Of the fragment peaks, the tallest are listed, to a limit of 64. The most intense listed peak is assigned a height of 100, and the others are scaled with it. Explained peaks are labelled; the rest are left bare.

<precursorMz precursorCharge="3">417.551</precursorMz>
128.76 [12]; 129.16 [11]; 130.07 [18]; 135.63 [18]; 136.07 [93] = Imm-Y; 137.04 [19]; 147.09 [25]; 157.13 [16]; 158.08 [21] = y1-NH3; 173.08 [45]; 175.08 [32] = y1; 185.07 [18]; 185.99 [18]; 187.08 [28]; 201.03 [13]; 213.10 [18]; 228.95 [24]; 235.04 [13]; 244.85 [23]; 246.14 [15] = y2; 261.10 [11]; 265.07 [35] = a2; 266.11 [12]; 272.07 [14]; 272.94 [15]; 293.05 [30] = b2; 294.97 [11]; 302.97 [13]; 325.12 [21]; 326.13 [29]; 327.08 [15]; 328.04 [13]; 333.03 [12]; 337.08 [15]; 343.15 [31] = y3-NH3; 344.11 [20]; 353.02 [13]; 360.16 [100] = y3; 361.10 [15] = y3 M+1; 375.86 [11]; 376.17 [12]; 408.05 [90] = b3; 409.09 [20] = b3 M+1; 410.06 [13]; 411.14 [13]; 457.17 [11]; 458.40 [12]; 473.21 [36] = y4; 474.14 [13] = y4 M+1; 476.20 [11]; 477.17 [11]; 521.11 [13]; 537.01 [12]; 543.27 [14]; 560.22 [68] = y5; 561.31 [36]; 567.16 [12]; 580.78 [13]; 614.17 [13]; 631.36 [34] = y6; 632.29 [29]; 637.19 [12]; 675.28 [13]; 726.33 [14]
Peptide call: YEDVLASINAR, probability 0.98
Mods: none
Calculated mass: 1249.6303 Da
Organism: Trichodesmium erythraeum
Neutral mass: 1249.631 Da
Stretches of unproven order: Y1-E2, V4-L5

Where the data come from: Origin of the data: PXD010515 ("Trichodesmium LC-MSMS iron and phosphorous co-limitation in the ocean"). Material from Trichodesmium erythraeum IMS101 was analysed. Experimental condition: strain: IMS101. Proteins were subjected to digestion with trypsin. The mass spectrometer was Orbitrap Fusion. Fragment m/z values are accurate only to about 0.5.